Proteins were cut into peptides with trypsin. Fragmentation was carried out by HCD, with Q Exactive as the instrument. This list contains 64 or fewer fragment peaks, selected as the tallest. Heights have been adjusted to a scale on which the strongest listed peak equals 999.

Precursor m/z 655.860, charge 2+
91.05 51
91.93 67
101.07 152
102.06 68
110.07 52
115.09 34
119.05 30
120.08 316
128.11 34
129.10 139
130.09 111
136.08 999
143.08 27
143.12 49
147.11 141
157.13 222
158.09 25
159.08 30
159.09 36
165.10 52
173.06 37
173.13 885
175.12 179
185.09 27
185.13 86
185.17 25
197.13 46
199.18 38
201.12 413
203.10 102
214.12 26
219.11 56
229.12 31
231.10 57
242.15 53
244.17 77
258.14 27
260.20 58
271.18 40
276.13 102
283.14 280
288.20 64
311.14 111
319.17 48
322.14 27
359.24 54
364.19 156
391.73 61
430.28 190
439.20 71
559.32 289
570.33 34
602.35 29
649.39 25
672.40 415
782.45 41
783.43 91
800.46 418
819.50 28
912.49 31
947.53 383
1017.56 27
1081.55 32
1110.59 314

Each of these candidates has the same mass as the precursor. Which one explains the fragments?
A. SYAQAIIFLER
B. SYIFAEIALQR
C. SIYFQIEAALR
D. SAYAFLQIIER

SIYFQIEAALR, labeled C. Matching b and y ions: 2 for A, 4 for B, 11 for C and 3 for D.

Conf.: confident, 99%
Annotation: {"immonium Q": 101.07, "immonium E": 102.06, "internal AA-CO": 115.09, "immonium F": 120.08, "immonium Y": 136.08, "internal AA": 143.08, "internal AL-CO": 157.13, "y1-NH3": 158.09, "a2": 173.13, "y1": 175.12, "internal AL": 185.13, "b2": 201.12, "internal QI": 242.15, "y2-NH3": 271.18, "internal FQ": 276.13, "internal YF-CO": 283.14, "y2": 288.20, "internal YF": 311.14, "y3": 359.24, "b3": 364.19, "y7-H2O 2+": 391.73, "y4": 430.28, "internal YFQ": 439.20, "y5": 559.32, "y6": 672.40, "y7-H2O": 782.45, "y7-NH3": 783.43, "y7": 800.46, "y8": 947.53, "y9": 1110.59}